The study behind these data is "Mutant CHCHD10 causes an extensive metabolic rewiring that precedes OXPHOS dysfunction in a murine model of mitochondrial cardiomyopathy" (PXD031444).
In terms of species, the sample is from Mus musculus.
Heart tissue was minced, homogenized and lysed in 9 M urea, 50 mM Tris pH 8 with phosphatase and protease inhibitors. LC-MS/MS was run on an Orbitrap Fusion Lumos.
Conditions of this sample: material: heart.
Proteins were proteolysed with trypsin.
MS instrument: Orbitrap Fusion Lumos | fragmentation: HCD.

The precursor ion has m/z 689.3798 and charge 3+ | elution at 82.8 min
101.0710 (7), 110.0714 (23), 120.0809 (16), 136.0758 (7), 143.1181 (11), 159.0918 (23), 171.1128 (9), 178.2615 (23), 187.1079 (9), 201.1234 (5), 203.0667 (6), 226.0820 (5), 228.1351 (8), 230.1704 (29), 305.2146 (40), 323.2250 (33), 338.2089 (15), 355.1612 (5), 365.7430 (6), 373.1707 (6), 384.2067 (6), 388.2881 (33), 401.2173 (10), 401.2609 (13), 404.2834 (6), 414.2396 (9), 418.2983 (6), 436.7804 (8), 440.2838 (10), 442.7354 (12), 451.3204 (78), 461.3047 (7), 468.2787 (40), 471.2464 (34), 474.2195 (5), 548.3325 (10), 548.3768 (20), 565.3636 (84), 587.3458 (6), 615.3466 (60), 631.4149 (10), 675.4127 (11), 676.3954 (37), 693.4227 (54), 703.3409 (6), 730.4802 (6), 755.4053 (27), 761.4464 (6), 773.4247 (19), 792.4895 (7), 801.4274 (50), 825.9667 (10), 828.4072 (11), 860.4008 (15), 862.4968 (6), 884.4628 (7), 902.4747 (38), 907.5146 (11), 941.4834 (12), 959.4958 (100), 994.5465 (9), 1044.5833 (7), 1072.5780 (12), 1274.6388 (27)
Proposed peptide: [TMTpro]-YFWTGLSDVQNK[TMTpro]
Estimated confidence: 0.99
Molecular formula: C84[13C]14H146N18[15N]4O26 | Monoisotopic mass: 2065.1130 Da | Explained intensity: 67% | From protein: Macrophage mannose receptor 1 (Mrc1, Q61830) | Location: 562-573 | Precursor neutral mass: 2065.118 Da
Fragment ions:
y1: 451.3204
y2: 565.3636
y3: 693.4227
y4: 792.4895
y5: 907.5146
y6: 994.5465
b1: 468.2787
b2: 615.3466
b3: 801.4274
b4: 902.4747
b5: 959.4958
b6: 1072.5780
b8: 1274.6388
y2-NH3: 548.3325
y3-H2O: 675.4127
y3-NH3: 676.3954
b4-H2O: 884.4628
b5-H2O: 941.4834
a1: 440.2838
a2: 587.3458
a3: 773.4247
a6: 1044.5833
int(GL-CO): 143.1181
int(GL): 171.1128
int(LS): 201.1234
int(SD): 203.0667
int(VQ): 228.1351
int(GLSD): 373.1707
imm Q: 101.0710
imm F: 120.0809
imm Y: 136.0758
imm W: 159.0918
intact tag: 305.2146